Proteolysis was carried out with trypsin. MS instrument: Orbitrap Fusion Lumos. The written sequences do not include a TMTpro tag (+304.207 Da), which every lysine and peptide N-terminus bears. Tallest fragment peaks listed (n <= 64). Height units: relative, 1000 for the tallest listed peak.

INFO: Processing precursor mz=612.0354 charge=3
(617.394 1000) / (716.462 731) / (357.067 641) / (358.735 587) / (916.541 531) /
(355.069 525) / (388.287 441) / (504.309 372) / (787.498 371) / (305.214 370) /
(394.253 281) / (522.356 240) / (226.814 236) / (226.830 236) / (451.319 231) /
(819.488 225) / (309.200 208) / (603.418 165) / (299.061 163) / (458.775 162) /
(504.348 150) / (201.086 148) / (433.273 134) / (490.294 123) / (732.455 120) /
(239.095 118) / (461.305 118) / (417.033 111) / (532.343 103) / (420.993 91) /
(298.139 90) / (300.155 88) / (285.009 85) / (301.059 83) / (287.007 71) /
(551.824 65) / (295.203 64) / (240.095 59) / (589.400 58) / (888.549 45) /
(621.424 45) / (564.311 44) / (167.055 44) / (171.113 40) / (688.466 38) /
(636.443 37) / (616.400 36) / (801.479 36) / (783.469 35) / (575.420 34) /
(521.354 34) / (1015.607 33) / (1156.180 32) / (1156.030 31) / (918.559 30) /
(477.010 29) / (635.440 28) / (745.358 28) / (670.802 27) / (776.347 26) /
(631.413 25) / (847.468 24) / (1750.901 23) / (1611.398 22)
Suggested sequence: QAIVAEVSE[Dehydrated]VAK, probability 85%; other, probability 15%
Modified residues: dehydration on E9
Formula: C70[13C]14H142N16[15N]4O24
Cleavages seen: 11 of 11
Assigned peaks: 298.139 -> int(VSE[Dehydrated]), 300.155 -> int(VAE), 305.214 -> whole tag, 433.273 -> b1, 451.319 -> y1, 504.309 -> b2, 504.348 -> y2-H2O, 522.356 -> y2, 589.400 -> a3, 603.418 -> y3-H2O, 617.394 -> b3, 621.424 -> y3, 688.466 -> a4, 716.462 -> b4, 732.455 -> y4, 787.498 -> b5, 801.479 -> y5-H2O, 819.488 -> y5, 888.549 -> a6, 916.541 -> b6, 918.559 -> y6, 1015.607 -> b7